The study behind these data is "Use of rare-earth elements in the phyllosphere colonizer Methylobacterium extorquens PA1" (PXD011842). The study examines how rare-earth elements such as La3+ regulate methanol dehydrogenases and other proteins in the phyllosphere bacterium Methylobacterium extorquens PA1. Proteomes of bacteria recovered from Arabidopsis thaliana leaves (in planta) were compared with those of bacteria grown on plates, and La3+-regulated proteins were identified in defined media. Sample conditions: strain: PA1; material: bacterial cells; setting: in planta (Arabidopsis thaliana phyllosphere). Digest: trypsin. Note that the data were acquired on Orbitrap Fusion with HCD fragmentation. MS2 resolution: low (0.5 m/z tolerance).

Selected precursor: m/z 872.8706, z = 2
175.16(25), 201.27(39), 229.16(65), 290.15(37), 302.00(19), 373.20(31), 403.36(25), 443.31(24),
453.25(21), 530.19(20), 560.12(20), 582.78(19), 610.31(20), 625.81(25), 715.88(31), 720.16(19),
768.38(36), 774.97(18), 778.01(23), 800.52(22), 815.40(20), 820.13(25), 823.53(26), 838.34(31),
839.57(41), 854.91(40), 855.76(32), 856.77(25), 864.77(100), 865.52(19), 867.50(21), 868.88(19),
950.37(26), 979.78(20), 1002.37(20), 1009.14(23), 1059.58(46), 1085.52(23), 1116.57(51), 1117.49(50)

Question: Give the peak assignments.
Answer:
175.16: y1
290.15: y2
453.25: y3
768.38: y6
839.57: y7
1002.37: y8
1059.58: y9
1116.57: y10
815.40: y15++
229.16: b2
530.19: b5
201.27: a2
864.77: precursor-NH3++

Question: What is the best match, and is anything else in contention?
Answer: DIADDVGGYAEDAYDR (0.99)

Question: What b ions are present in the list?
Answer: b2 and b5.

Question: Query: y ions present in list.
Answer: y1, y2, y3, y6, y7, y8, y9, y10 and y15.

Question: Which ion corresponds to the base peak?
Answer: Ion precursor-NH3++ is the peak at m/z 864.77: the whole peptide after loss of ammonia.

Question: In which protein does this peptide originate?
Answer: CsbD family protein (KEC54_27015, A0AAX3WH12), residues 57 to 72; number of other genes with the same peptide: 2.